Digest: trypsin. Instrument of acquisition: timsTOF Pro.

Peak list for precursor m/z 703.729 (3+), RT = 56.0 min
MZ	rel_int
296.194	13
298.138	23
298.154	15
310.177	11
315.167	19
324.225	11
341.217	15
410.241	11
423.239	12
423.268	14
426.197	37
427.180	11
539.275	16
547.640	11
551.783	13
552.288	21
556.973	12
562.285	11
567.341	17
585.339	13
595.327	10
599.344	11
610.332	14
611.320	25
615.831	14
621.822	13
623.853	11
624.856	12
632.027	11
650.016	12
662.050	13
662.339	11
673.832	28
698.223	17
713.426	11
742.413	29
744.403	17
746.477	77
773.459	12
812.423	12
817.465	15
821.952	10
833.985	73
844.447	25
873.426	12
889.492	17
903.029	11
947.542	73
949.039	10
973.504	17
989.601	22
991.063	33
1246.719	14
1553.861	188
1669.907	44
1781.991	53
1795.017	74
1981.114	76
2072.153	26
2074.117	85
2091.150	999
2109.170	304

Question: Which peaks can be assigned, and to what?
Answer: 298.138 is b_3-NH3, 310.177 is y_2, 315.167 is b_3, 341.217 is internal-VQL, 423.239 is b_8-H2O²⁺, 423.268 is y_3, 426.197 is b_4-NH3, 539.275 is b_5-NH3, 551.783 is b_10-H2O²⁺, 552.288 is b_10-NH3²⁺, 615.831 is b_11-H2O²⁺, 623.853 is y_10²⁺, 673.832 is b_12-NH3²⁺, 746.477 is y_6, 833.985 is y_14²⁺, 889.492 is y_15-NH3²⁺, 947.542 is y_16²⁺, 973.504 is b_17-NH3²⁺, 989.601 is y_8, 991.063 is y_17²⁺, 1246.719 is y_10, 1553.861 is y_13, 1669.907 is b_15-NH3, 1781.991 is b_16-H2O, 1795.017 is y_15, 1981.114 is y_17, 2109.170 is prec

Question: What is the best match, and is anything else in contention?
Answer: QSVQLAVHEQKDPLLIYK 99%

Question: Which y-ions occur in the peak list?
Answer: y2, y3, y6, y8, y10, y13, y14, y15, y16 and y17.

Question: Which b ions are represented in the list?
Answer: b3.

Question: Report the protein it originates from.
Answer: Protein translocase subunit SecA (secA, A0A1M5JL05), residues 976 to 993.